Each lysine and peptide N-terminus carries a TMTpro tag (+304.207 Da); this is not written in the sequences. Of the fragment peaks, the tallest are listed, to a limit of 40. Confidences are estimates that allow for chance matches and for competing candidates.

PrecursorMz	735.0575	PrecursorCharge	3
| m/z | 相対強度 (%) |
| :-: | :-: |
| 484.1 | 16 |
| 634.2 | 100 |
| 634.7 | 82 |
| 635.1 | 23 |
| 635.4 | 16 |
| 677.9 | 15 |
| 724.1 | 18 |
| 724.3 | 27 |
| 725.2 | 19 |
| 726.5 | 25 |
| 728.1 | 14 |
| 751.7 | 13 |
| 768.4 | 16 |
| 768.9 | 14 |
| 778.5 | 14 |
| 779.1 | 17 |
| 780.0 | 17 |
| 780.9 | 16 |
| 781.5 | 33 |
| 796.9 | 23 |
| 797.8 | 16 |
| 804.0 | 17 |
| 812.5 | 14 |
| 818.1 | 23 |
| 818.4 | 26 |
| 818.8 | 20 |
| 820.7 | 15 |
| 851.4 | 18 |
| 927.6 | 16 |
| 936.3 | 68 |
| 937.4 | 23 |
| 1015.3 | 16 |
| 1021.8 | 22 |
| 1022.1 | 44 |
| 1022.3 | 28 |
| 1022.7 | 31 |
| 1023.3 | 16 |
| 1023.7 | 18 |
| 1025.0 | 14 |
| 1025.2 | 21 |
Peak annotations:
* 484.1 = y8^2
* 634.2 = y10^2 +WN
* 724.3 = b3 +QQY
* 936.3 = b5 +PD
* 1015.3 = b14^2
* 937.4 = b5 M+1
Ranked matches: {"QQYPDWNPEILPSRR": "90%"}
Modifications: only the fixed ones | Molecular formula: C93[13C]7H152N26[15N]2O28 | Matched intensity: 25% | Backbone bonds with an ion: 4 of 14 | Precursor neutral mass: 2202.151 Da | Residues the ladder does not order: Q1-Y3, P4-D5, W6-N7, P8-R14

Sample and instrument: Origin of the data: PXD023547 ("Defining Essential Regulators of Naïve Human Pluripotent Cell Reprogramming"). The sample derives from Homo sapiens. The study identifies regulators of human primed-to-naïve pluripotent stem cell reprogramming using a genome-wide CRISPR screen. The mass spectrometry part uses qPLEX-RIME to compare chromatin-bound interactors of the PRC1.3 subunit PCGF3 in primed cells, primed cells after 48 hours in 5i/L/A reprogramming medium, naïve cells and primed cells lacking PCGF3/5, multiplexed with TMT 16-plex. Sample conditions: material: pluripotent stem cell chromatin; extract: anti-PCGF3+5 chromatin immunoprecipitation (RIME). Peptides were produced with trypsin as the protease. Acquisition: CID on Orbitrap Fusion Lumos. Expect fragment mass errors of up to 0.5 m/z.